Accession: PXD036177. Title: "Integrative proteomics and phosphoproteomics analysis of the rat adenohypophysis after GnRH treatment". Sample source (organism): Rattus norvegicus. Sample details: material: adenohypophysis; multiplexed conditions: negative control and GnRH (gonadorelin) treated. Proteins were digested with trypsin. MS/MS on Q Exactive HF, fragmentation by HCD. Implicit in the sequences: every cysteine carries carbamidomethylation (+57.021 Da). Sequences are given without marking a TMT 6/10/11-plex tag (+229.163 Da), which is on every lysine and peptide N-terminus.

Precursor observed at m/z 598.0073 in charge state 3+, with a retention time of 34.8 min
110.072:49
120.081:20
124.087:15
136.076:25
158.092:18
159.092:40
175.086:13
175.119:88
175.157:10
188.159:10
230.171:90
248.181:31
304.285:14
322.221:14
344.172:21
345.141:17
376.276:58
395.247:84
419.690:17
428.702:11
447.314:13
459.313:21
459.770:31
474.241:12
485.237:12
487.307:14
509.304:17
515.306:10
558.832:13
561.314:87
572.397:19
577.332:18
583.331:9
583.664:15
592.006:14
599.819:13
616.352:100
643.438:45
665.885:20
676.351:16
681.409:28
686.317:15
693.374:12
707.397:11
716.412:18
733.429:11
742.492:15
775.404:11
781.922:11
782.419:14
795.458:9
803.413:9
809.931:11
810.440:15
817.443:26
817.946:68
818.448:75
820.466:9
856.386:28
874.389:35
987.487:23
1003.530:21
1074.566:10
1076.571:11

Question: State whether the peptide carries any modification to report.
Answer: No, there is none to report.

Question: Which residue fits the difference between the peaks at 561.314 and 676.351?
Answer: A residue mass of 115.027, that of aspartate (D), matches the observed gap of 115.037.

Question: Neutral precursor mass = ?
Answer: Neutral mass: 1791.000 Da; formula: (m/z − 1.00728) × 3.

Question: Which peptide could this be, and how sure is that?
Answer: SKDEVVDVTWR 0.99

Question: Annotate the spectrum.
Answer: 175.119 (y1); 561.314 (y4); 676.351 (y5); 775.404 (y6); 1003.530 (y8); 395.247 (b3++); 459.770 (b4++); 509.304 (b5++); 558.832 (b6++); 616.352 (b7++); 665.885 (b8++); 716.412 (b9++); 158.092 (y1-NH3); 344.172 (y2-NH3); 707.397 (b9-H2O++); 592.006 (precursor-H2O+++); 159.092 (immonium W); 230.171 (cleaved tag)

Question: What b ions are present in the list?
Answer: b3, b4, b5, b6, b7, b8 and b9.